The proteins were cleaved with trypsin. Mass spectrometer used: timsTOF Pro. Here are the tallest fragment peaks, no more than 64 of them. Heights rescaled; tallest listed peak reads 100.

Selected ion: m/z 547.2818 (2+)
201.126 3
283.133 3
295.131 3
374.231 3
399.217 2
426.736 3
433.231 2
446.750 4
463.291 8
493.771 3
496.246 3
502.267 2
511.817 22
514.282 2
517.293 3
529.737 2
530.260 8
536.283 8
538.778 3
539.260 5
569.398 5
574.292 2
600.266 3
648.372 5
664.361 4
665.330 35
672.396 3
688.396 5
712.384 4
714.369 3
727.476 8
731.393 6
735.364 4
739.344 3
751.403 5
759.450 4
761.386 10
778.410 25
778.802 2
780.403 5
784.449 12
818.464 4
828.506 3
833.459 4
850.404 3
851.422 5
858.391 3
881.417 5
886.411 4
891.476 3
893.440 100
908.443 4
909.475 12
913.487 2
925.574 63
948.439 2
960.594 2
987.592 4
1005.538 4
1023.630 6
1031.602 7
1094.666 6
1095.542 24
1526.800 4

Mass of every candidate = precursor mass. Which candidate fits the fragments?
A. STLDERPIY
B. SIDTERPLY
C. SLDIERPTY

Result: C, SLDIERPTY.

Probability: 0.99
Fragment assignments: b2 201.126, y2 283.133, y4 536.283, y5 665.330, b6 714.369, y6-NH3 761.386, y6 778.410, y7 893.440